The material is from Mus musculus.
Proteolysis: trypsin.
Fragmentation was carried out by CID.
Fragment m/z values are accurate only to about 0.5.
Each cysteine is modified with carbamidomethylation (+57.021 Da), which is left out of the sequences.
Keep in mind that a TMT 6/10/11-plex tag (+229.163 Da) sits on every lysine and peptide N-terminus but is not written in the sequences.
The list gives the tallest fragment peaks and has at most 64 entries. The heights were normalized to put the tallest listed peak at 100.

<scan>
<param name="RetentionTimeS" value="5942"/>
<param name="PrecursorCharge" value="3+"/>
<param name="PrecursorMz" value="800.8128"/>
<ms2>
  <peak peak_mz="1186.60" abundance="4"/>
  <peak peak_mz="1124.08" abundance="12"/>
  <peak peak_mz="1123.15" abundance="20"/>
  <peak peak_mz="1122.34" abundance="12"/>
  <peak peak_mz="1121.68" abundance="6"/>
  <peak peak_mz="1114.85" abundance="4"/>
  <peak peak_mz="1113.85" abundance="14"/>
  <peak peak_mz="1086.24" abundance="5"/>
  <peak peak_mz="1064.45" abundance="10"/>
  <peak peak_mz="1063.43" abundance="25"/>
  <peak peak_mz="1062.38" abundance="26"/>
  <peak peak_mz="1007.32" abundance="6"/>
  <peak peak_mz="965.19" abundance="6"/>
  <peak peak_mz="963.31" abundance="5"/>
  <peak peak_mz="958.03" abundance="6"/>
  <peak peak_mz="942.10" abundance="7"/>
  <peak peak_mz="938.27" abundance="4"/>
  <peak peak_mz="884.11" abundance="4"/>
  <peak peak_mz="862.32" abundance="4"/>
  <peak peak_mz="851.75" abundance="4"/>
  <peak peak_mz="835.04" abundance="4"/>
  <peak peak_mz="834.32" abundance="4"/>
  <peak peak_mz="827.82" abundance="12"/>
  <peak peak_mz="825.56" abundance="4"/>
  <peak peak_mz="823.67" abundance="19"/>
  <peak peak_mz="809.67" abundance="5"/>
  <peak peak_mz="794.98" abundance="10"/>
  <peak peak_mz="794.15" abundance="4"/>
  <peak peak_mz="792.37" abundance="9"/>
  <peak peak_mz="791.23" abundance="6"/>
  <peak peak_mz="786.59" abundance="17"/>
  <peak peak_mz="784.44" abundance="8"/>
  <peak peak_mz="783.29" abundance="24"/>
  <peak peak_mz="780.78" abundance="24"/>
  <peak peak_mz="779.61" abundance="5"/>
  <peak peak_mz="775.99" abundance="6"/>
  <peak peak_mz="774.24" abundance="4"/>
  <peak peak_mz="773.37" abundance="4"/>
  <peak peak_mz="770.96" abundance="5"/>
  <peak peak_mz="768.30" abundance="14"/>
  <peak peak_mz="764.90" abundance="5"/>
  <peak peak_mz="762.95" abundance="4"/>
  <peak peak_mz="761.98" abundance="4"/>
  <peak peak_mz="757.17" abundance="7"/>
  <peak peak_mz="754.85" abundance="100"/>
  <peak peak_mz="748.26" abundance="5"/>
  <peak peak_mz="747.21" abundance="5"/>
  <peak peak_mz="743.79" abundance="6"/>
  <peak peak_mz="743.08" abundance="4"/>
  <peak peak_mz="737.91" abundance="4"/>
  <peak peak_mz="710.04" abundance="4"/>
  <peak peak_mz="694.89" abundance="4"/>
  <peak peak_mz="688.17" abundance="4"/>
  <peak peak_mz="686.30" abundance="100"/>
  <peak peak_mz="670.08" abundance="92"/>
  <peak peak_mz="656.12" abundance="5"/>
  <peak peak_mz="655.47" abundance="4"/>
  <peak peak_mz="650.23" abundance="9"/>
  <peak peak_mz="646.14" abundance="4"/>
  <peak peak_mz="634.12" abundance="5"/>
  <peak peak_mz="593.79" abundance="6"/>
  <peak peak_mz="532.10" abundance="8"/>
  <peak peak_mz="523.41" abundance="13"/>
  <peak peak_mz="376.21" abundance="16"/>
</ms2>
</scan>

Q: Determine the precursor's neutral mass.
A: 2399.417 Da, obtained as 3 × (m/z − 1.00728).

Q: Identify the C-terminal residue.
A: The residue is arginine (R).

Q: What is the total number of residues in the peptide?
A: 17 residues.

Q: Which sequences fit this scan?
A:
1. SAVFLSFKPPIPCLPLR - 99%

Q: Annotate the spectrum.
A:
- y9, 1062.38
- y9 2+, 532.10
- y12 2+, 827.82
- y13 2+, 884.11
- y15 2+, 1007.32
- b8 2+, 670.08
- b11 2+, 823.67
- b16 2+, 1113.85
- p-H2O 3+, 794.98

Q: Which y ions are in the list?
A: y9, y12, y13 and y15.

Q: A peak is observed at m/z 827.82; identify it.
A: m/z 827.82 is labelled y12 2+, which refers to the last 12 residues (SFKPPIPCLPLR), charge 2+.

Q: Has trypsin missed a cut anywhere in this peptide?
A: No.

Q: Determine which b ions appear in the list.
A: b8, b11 and b16.